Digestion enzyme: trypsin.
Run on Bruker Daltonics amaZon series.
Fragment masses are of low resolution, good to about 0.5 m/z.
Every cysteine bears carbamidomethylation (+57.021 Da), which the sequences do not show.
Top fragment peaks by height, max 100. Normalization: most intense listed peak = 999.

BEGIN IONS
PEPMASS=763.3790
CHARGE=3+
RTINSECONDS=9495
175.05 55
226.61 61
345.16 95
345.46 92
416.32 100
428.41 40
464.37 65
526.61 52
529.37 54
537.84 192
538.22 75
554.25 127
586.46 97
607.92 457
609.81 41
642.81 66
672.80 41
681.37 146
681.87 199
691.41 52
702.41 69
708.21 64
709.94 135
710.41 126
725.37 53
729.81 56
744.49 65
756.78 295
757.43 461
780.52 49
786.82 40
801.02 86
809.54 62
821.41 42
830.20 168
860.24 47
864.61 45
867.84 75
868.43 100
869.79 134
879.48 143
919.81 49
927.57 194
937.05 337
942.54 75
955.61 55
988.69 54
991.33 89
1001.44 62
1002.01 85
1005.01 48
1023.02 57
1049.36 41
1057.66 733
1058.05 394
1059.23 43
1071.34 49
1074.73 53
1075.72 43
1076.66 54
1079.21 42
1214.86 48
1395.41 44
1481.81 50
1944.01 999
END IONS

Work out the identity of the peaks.
175.05	y1
345.16	y3
416.32	y4
464.37	b8^2
529.37	y5
537.84	b9^2
554.25	b5
586.46	b10^2
607.92	y11^2
681.37	y12^2
725.37	y19^3
756.78	b13-H2O^2
757.43	prec-H2O^3
830.20	b14^2
868.43	y15^2
927.57	b8
937.05	b16^2
988.69	y9
1057.66	b19^2
1074.73	b9
1075.72	b9 isotope
1214.86	y11
1944.01	b17

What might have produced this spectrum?
1. DHGMIPLYFPEDDQTLAGIR (near certain)

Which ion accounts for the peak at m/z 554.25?
The peak at m/z 554.25 is the ion b5, which here means the first 5 residues (DHGMI), charge 1+.

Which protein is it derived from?
Trimethylamine methyltransferase (dnl_48550, A0A975BC13), residues 409 to 428.